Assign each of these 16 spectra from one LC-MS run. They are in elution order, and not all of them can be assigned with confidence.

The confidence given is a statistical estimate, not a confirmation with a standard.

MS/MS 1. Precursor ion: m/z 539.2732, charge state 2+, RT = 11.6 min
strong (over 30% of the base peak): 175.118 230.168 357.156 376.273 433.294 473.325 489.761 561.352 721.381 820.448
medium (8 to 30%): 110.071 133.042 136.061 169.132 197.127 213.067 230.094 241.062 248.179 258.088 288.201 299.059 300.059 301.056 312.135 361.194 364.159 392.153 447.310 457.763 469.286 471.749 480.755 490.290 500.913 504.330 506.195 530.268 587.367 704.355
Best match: C[Carbamidomethyl]PVC[Carbamidomethyl]GAGK[TMT6plex] (prob. 0.99)
Cleavages seen: 6 of 7
Observed mass: 1076.532 Da
Residues whose order the peaks leave open: C1-P2
Peak assignments:
m/z 376.27: y1
m/z 433.29: y2
m/z 504.33: y3
m/z 561.35: y4
m/z 721.38: y5
m/z 361.19: y5++
m/z 820.45: y6
m/z 258.09: b2
m/z 357.16: b3
m/z 704.36: y5-NH3
m/z 133.04: a1
m/z 230.09: a2
m/z 530.27: parent-H2O++
m/z 169.13: int. PV-CO
m/z 197.13: int. PV
m/z 230.17: intact tag

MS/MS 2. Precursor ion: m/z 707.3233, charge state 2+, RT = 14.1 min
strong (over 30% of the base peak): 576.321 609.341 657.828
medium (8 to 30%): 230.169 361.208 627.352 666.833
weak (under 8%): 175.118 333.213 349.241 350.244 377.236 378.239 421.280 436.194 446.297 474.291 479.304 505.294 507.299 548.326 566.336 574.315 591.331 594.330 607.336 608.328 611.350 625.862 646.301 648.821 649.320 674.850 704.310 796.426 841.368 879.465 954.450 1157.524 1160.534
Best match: [TMT6plex]-MIHGQT[Phospho]C[Carbamidomethyl]TR with an M+1 precursor (prob. 0.80); alternatively another sequence or form (prob. 0.20)
Observed mass: 1412.632 Da (M+1 peak)
Peak assignments:
m/z 175.12: y1
m/z 436.19: y3
m/z 361.21: b1
m/z 474.29: b2
m/z 611.35: b3
m/z 796.43: b5
m/z 704.31: y6-H3PO4
m/z 841.37: y7-H3PO4
m/z 954.45: y8-H3PO4
m/z 879.47: b6-H3PO4
m/z 333.21: a1
m/z 446.30: a2
m/z 657.83: parent-H3PO4++
m/z 230.17: intact tag

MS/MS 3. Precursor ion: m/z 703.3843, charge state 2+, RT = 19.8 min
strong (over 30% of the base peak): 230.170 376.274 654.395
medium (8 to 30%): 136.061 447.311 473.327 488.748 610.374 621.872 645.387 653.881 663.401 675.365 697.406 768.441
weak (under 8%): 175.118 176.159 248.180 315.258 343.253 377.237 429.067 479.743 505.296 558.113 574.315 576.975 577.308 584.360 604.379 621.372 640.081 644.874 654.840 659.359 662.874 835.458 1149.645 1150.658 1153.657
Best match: [TMT6plex]-ITAS[Phospho]HNPK[TMT6plex] (prob. 0.65); alternatively [TMT6plex]-IT[Phospho]ASHNPK[TMT6plex] (prob. 0.30)
The peaks do not settle the modification site.
Observed mass: 1404.754 Da
Peak assignments (best match):
m/z 376.27: y1
m/z 473.33: y2
m/z 343.25: b1
m/z 584.36: b4-H3PO4
m/z 835.46: b6-H3PO4
m/z 315.26: a1
m/z 654.40: parent-H3PO4++
m/z 230.17: intact tag

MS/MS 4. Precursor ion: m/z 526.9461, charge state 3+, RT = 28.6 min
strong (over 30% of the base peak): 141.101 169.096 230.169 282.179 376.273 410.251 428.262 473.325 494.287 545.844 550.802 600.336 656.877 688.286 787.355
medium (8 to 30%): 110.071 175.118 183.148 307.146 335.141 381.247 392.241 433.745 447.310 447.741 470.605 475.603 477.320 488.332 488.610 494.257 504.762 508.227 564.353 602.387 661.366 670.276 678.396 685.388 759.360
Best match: [TMT6plex]-AGSY[Phospho]VLNSTK[TMT6plex] with an M+1 precursor (prob. 0.80); alternatively another sequence or form (prob. 0.20)
Observed mass: 1577.816 Da (M+1 peak)
Peak assignments:
m/z 376.27: y1
m/z 477.32: y2
m/z 564.35: y3
m/z 678.40: y4
m/z 688.29: b4
m/z 787.36: b5
m/z 661.37: y4-NH3
m/z 670.28: b4-H2O
m/z 759.36: a5
m/z 230.17: intact tag

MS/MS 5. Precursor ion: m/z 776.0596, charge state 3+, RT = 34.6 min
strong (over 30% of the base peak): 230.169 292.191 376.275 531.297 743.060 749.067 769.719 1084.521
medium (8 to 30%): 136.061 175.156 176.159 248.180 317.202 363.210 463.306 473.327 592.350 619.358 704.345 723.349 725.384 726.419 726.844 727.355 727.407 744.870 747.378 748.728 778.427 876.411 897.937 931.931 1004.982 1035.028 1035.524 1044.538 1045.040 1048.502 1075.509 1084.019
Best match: [TMT6plex]-SVDSEEAY[Phospho]K[TMT6plex]WESK[TMT6plex] with an M+1 precursor (prob. 0.99)
Cleavages seen: 7 of 12
Observed mass: 2325.157 Da (M+1 peak)
Residues whose order the peaks leave open: V2-D3, S4-E6, A7-K9
Peak assignments:
m/z 376.28: y1
m/z 463.31: y2
m/z 592.35: y3
m/z 778.43: y4
m/z 725.38: y7++
m/z 897.94: y10++
m/z 1004.98: y12++
m/z 317.20: b1
m/z 531.30: b3
m/z 876.41: b6
m/z 931.93: b11++
m/z 743.06: parent-H3PO4+++
m/z 769.72: parent-H2O+++
m/z 230.17: intact tag

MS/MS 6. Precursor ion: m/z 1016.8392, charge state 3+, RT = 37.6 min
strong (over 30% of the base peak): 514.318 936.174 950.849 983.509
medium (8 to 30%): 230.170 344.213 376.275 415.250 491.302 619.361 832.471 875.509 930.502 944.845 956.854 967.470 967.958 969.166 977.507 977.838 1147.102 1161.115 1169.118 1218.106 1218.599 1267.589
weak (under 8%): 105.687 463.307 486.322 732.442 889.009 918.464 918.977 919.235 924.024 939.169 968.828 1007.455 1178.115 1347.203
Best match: [TMT6plex]-NAVPITPTLNREQLS[Phospho]TS[Phospho]EENSK[TMT6plex] with an M+2 precursor (prob. 0.20); alternatively [TMT6plex]-NAVPITPTLNREQLST[Phospho]S[Phospho]EENSK[TMT6plex] with an M+2 precursor (prob. 0.20); alternatively [TMT6plex]-NAVPITPTLNREQLS[Phospho]T[Phospho]SEENSK[TMT6plex] with an M+2 precursor (prob. 0.15); alternatively [TMT6plex]-NAVPITPTLNREQLSTS[Phospho]EENS[Phospho]K[TMT6plex] with an M+2 precursor (prob. 0.05); alternatively another sequence or form (prob. 0.40)
The peaks do not settle the modification site.
Observed mass: 3047.496 Da (M+2 peak)
Peak assignments (best match):
m/z 376.28: y1
m/z 463.31: y2
m/z 344.21: b1
m/z 415.25: b2
m/z 514.32: b3
m/z 832.47: b13++
m/z 889.01: b14++
m/z 1218.11: y19-H3PO4++
m/z 486.32: a3
m/z 983.51: parent-H3PO4+++
m/z 230.17: intact tag
m/z 1218.60: y19-H3PO4++ isotope

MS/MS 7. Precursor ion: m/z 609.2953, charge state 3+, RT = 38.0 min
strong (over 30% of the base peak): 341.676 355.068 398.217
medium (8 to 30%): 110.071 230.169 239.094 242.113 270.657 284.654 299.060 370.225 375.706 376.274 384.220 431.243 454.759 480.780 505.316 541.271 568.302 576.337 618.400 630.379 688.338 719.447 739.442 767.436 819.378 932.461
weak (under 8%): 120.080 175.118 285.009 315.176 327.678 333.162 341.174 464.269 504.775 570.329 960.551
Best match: [TMT6plex]-SNHNILMFPEGT[Phospho]R with an M+1 precursor (prob. 0.99)
Cleavages seen: 6 of 12
Observed mass: 1824.864 Da (M+1 peak)
Residues whose order the peaks leave open: S1-N2, M7-T12
Peak assignments:
m/z 175.12: y1
m/z 431.24: b2
m/z 568.30: b3
m/z 284.65: b3++
m/z 341.68: b4++
m/z 398.22: b5++
m/z 454.76: b6++
m/z 315.18: y3-H3PO4
m/z 541.27: y5-H3PO4
m/z 688.34: y6-H3PO4
m/z 819.38: y7-H3PO4
m/z 932.46: y8-H3PO4
m/z 333.16: b4-NH3++
m/z 110.07: imm(H)
m/z 120.08: imm(F)
m/z 230.17: intact tag

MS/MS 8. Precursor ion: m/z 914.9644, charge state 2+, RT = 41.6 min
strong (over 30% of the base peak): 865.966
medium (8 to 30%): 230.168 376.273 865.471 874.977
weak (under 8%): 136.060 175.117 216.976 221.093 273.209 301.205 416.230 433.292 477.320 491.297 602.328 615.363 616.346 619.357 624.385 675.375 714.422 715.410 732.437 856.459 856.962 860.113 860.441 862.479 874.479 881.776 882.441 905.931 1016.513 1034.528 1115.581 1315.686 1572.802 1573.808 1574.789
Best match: [TMT6plex]-ANSIVFQNAAS[Phospho]QLR with an M+1 precursor (prob. 0.20); alternatively [TMT6plex]-AN[Deamidated]S[Phospho]IVFQNAASQLR (prob. 0.10); alternatively another sequence or form (prob. 0.70)
Observed mass: 1827.914 Da (M+1 peak)
Peak assignments (best match):
m/z 175.12: y1
m/z 301.21: b1
m/z 615.36: b4
m/z 714.42: b5
m/z 1016.51: y9-H3PO4
m/z 1115.58: y10-H3PO4
m/z 1315.69: y12-H3PO4
m/z 273.21: a1
m/z 865.47: parent-H3PO4++
m/z 230.17: intact tag
m/z 865.97: parent-H3PO4++ isotope

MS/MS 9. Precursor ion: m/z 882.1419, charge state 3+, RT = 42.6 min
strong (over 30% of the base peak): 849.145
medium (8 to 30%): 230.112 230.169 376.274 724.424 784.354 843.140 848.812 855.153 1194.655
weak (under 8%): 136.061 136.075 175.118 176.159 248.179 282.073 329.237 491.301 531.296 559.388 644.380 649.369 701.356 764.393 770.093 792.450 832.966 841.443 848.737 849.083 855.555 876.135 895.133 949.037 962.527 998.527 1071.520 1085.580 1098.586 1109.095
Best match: [TMT6plex]-VSDILEET[Phospho]QK[TMT6plex]VVDASDK[TMT6plex] with an M+1 precursor (prob. 0.98)
Cleavages seen: 9 of 16
Observed mass: 2643.404 Da (M+1 peak)
Residues whose order the peaks leave open: S2-D3, L5-T8, Q9-K10, A14-S15
Peak assignments:
m/z 376.27: y1
m/z 491.30: y2
m/z 649.37: y4
m/z 764.39: y5
m/z 962.53: y7
m/z 724.42: y9++
m/z 329.24: b1
m/z 531.30: b3
m/z 644.38: b4
m/z 841.44: b10++
m/z 1109.10: y16-H3PO4++
m/z 1098.59: b8-H3PO4
m/z 792.45: b10-H3PO4++
m/z 949.04: b13-H3PO4++
m/z 1085.58: b16-H3PO4++
m/z 849.15: parent-H3PO4+++
m/z 876.14: parent-NH3+++
m/z 230.17: intact tag

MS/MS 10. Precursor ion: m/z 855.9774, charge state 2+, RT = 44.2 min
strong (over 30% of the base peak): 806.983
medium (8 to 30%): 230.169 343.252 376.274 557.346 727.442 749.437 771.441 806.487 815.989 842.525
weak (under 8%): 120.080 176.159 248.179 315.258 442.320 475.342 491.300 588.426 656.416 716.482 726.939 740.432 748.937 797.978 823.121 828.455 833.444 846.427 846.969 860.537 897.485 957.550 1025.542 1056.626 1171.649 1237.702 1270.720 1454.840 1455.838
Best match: [TMT6plex]-IVDVN[Deamidated]GS[Phospho]QLVK[TMT6plex] (prob. 0.90)
Cleavages seen: 10 of 10
Observed mass: 1709.940 Da
Residues whose order the peaks leave open: none
Peak assignments:
m/z 376.27: y1
m/z 475.34: y2
m/z 588.43: y3
m/z 716.48: y4
m/z 343.25: b1
m/z 442.32: b2
m/z 557.35: b3
m/z 656.42: b4
m/z 771.44: b5
m/z 828.46: b6
m/z 842.53: y6-H3PO4
m/z 957.55: y7-H3PO4
m/z 1056.63: y8-H3PO4
m/z 1171.65: y9-H3PO4
m/z 1270.72: y10-H3PO4
m/z 897.49: b7-H3PO4
m/z 1025.54: b8-H3PO4
m/z 1237.70: b10-H3PO4
m/z 315.26: a1
m/z 806.98: parent-H3PO4++
m/z 846.97: parent-H2O++
m/z 230.17: intact tag

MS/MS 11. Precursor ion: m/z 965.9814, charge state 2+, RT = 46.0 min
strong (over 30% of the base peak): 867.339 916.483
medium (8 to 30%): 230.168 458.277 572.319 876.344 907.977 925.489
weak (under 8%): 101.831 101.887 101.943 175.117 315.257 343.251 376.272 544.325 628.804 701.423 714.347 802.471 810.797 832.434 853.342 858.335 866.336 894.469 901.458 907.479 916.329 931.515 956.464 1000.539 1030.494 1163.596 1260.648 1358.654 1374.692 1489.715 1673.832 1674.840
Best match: [TMT6plex]-IDNPYS[Phospho]ETGGLSVLR with an M+1 precursor (prob. 0.99)
Cleavages seen: 8 of 14
Observed mass: 1929.948 Da (M+1 peak)
Residues whose order the peaks leave open: P4-Y5, G9-L14
Peak assignments:
m/z 175.12: y1
m/z 701.42: y7
m/z 802.47: y8
m/z 931.52: y9
m/z 343.25: b1
m/z 458.28: b2
m/z 572.32: b3
m/z 832.43: b5
m/z 1000.54: y10-H3PO4
m/z 1163.60: y11-H3PO4
m/z 1260.65: y12-H3PO4
m/z 1374.69: y13-H3PO4
m/z 1489.72: y14-H3PO4
m/z 901.46: b6-H3PO4
m/z 1030.49: b7-H3PO4
m/z 315.26: a1
m/z 544.33: a3
m/z 916.48: parent-H3PO4++
m/z 956.46: parent-H2O++
m/z 230.17: intact tag

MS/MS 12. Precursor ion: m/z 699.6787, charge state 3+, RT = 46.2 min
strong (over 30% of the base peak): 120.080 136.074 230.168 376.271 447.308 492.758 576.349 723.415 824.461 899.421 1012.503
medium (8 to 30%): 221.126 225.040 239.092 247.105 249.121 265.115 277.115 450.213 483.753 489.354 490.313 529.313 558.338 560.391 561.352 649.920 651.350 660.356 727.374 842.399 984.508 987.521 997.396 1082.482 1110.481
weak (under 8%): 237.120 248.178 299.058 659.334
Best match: [TMT6plex]-LADES[Phospho]N[Deamidated]GIYTFEAK[TMT6plex] (prob. 0.90)
Cleavages seen: 8 of 13
Observed mass: 2096.014 Da
Residues whose order the peaks leave open: L1-D3, E4-G7
Peak assignments:
m/z 376.27: y1
m/z 447.31: y2
m/z 576.35: y3
m/z 723.42: y4
m/z 824.46: y5
m/z 987.52: y6
m/z 529.31: b3
m/z 997.40: b7
m/z 1110.48: b8
m/z 558.34: y3-H2O
m/z 727.37: b5-H3PO4
m/z 842.40: b6-H3PO4
m/z 899.42: b7-H3PO4
m/z 1012.50: b8-H3PO4
m/z 1082.48: a8
m/z 221.13: int. TF-CO
m/z 237.12: int. YT-CO
m/z 247.11: int. YT-H2O
m/z 249.12: int. TF
m/z 265.12: int. YT
m/z 277.12: int. FE
m/z 120.08: imm(F)
m/z 136.07: imm(Y)
m/z 230.17: intact tag

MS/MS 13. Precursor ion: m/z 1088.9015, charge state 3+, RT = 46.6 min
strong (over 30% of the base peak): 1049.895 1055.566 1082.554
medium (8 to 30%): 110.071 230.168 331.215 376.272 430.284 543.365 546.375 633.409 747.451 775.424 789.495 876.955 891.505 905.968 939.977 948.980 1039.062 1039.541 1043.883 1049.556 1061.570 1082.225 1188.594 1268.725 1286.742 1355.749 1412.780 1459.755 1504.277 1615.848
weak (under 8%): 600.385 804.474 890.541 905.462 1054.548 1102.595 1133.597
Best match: [TMT6plex]-TVIGFGSPNQGTAGVHGS[Phospho]PLGETGVSGLK[TMT6plex] with an M+2 precursor (prob. 0.98)
Cleavages seen: 18 of 28
Observed mass: 3263.683 Da (M+2 peak)
Residues whose order the peaks leave open: P8-N9, Q10-A13, G14-V15, P19-E22, G24-V25, G27-L28
Peak assignments:
m/z 376.27: y1
m/z 546.38: y3
m/z 633.41: y4
m/z 789.50: y6
m/z 890.54: y7
m/z 1286.74: y11
m/z 331.22: b1
m/z 430.28: b2
m/z 543.37: b3
m/z 600.39: b4
m/z 747.45: b5
m/z 804.47: b6
m/z 891.51: b7
m/z 1102.60: b9
m/z 1459.76: b13
m/z 1615.85: b15
m/z 876.96: b16++
m/z 905.46: b17++
m/z 1268.73: y11-H2O
m/z 1355.75: y12-H3PO4
m/z 1412.78: y13-H3PO4
m/z 775.42: y14-H3PO4++
m/z 939.98: b18-H3PO4++
m/z 1188.59: b23-H3PO4++
m/z 1055.57: parent-H3PO4+++
m/z 1082.23: parent-H2O+++
m/z 1082.55: parent-NH3+++
m/z 110.07: imm(H)
m/z 230.17: intact tag
m/z 905.97: b17++ isotope

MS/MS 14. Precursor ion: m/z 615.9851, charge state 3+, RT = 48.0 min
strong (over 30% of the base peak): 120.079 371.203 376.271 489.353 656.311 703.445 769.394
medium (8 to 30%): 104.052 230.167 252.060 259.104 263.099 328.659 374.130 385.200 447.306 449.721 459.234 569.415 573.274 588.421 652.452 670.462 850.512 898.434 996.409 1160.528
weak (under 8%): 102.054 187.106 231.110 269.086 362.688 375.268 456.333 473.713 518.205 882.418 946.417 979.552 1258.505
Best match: [TMT6plex]-NDNT[Phospho]IEFDVLK[TMT6plex] (prob. 0.99)
Cleavages seen: 8 of 10
Observed mass: 1844.933 Da
Residues whose order the peaks leave open: N1-D2, T4-I5
Peak assignments:
m/z 376.27: y1
m/z 489.35: y2
m/z 588.42: y3
m/z 703.45: y4
m/z 850.51: y5
m/z 979.55: y6
m/z 459.23: b2
m/z 573.27: b3
m/z 996.41: b6
m/z 1258.51: b8
m/z 656.31: b4-H3PO4
m/z 769.39: b5-H3PO4
m/z 898.43: b6-H3PO4
m/z 1160.53: b8-H3PO4
m/z 263.10: int. FD
m/z 102.05: imm(E)
m/z 120.08: imm(F)
m/z 230.17: intact tag

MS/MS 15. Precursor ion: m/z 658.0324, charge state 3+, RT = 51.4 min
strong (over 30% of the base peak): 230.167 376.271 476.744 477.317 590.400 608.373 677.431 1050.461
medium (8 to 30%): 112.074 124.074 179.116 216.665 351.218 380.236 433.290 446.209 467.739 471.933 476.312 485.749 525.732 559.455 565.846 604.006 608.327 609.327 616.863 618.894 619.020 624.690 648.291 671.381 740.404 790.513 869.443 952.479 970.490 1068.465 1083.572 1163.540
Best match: [TMT6plex]-VNIDS[Phospho]ETLISLTK[TMT6plex] with an M+1 precursor (prob. 0.99)
Cleavages seen: 7 of 12
Observed mass: 1971.075 Da (M+1 peak)
Residues whose order the peaks leave open: V1-D4, S5-T7
Peak assignments:
m/z 376.27: y1
m/z 477.32: y2
m/z 590.40: y3
m/z 677.43: y4
m/z 790.51: y5
m/z 671.38: b4
m/z 1068.47: b7
m/z 740.40: b5-H3PO4
m/z 869.44: b6-H3PO4
m/z 970.49: b7-H3PO4
m/z 1050.46: b7-H2O
m/z 1083.57: b8-H3PO4
m/z 1163.54: b8-H2O
m/z 230.17: intact tag

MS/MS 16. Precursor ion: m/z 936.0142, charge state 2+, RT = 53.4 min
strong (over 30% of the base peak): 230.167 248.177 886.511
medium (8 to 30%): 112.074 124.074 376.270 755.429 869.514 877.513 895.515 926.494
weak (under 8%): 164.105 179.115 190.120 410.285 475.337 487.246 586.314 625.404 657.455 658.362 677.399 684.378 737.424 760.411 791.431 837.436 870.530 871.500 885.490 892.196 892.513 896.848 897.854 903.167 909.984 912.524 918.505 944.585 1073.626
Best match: [TMT6plex]-GMS[Phospho]VLELNELVK[TMT6plex] with an M+1 precursor (prob. 0.70); alternatively another sequence or form (prob. 0.30)
Observed mass: 1870.014 Da (M+1 peak)
Peak assignments:
m/z 376.27: y1
m/z 475.34: y2
m/z 944.59: y6
m/z 1073.63: y7
m/z 487.25: b3-H3PO4
m/z 586.31: b4-H3PO4
m/z 886.51: parent-H3PO4++
m/z 926.49: parent-H2O++

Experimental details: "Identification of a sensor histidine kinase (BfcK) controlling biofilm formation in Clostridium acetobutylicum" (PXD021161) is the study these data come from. The sample analysed here came from Clostridium acetobutylicum. Sample details: medium: P2 fermentation medium. Enzyme: trypsin. Spectra from Q Exactive, fragmentation method HCD.